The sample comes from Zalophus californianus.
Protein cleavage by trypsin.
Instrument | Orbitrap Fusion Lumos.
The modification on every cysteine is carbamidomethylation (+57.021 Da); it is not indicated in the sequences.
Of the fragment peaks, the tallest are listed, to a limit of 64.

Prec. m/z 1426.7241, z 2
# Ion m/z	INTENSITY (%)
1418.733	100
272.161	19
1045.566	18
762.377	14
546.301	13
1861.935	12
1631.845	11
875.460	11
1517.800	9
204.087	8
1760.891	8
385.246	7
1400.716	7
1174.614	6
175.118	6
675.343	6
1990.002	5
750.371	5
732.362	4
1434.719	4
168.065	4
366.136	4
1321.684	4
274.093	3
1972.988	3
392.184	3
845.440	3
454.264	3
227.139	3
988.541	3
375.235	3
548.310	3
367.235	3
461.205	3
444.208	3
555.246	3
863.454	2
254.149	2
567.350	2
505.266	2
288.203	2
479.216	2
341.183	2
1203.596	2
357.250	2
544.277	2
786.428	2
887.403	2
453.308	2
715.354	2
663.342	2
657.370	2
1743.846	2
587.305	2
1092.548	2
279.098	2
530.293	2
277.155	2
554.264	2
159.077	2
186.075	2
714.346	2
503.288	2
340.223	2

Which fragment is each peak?
y1 (175.118) | y2 (288.203) | y3 (375.235) | y5 (546.301) | y6 (675.343) | y7 (762.377) | y8 (875.460) | y9 (988.541) | y10 (1045.566) | y11 (1174.614) | y12 (1321.684) | y13 (1418.733) | y14 (1517.800) | y15 (1631.845) | y16 (1760.891) | y17 (1861.935) | y18 (1990.002) | b2 (159.077) | b3 (272.161) | b4 (385.246) | b5 (548.310) | b6 (663.342) | b7 (750.371) | b8 (863.454) | b13 (1434.719) | y13-H2O (1400.716) | y16-NH3 (1743.846) | b3-H2O (254.149) | b4-H2O (367.235) | b5-H2O (530.293) | b7-H2O (732.362) | b8-H2O (845.440) | b11-H2O (1203.596) | a4 (357.250) | internal LY (277.155) | internal YD (279.098) | internal LYD (392.184) | internal DSLQ (444.208) | internal LYDS (479.216) | internal LLYD (505.266) | internal PFEGL (544.277)

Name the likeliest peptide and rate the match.
#1 SALLYDSLQTENVPFEGLLSEGNSIR (very strong)

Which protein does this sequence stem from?
Seizure 6-like protein (SEZ6L, A0A6J2BMQ1), residues 508 to 533.